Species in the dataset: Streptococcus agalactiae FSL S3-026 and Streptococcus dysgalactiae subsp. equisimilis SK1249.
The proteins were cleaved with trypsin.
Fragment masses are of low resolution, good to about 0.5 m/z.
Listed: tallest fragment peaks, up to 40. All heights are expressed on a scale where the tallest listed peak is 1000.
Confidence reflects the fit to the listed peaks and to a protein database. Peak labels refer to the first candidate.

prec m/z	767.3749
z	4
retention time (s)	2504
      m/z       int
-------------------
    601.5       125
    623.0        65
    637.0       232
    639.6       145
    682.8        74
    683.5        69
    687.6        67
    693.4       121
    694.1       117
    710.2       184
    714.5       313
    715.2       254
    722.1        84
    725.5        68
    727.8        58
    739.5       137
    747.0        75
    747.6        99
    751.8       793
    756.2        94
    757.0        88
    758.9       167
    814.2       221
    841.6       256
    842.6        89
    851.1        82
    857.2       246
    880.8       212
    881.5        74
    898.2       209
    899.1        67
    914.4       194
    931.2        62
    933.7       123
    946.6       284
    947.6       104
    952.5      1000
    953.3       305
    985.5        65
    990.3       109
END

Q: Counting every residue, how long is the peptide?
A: 28 residues in total.

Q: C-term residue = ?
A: It is lysine (K).

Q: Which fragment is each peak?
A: 601.5 b11++; 637.0 b12++; 693.4 b13++; 722.1 b14++; 727.8 y12++; 841.6 y15++; 898.2 y16++; 933.7 y17++; 952.5 y26+++; 990.3 b19++

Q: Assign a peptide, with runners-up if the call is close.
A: IVNTAEHELGHALGLGHNDQQHSVM(+15.99)QSK, probability 98%

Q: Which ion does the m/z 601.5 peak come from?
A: That peak, m/z 601.5, is b11++: the first 11 residues (IVNTAEHELGH), charge 2+.

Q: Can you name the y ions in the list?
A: y12, y15, y16, y17 and y26.

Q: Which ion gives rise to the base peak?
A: Ion y26+++ is the peak at m/z 952.5: the last 26 residues (NTAEHELGHALGLGHNDQQHSVMQSK), charge 3+.

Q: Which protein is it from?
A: Matrixin (NCTC8184_01257, A0AB38VM93, Streptococcus agalactiae), residues 190 to 217; the same sequence is also encoded elsewhere (other genes: 6).